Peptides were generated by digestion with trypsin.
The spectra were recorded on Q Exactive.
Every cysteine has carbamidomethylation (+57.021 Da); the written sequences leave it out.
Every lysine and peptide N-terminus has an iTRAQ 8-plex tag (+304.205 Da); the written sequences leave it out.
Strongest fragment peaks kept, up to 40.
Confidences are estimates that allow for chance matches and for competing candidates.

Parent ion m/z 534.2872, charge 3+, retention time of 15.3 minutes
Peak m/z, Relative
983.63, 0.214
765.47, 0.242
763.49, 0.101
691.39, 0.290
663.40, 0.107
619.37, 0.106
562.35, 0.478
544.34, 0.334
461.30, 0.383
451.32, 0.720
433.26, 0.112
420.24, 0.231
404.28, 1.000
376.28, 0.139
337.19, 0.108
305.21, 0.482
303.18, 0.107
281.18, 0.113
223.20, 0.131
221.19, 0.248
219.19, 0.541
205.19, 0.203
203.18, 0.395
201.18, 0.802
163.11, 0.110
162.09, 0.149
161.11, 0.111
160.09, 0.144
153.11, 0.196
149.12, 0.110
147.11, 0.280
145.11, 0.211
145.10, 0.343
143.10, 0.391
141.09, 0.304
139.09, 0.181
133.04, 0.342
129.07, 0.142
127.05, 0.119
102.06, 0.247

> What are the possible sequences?
VGTECGNQK
Confidence: confident, 99%

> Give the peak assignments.
404.28  b1
451.32  y1
305.21  tag ion
562.35  b3
461.30  b2
133.04  C(cam) immonium
544.34  b3-H2O
691.39  b4
102.06  E immonium
376.28  a1
663.40  a4

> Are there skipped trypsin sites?
No missed sites.

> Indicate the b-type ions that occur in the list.
b1, b2, b3 and b4.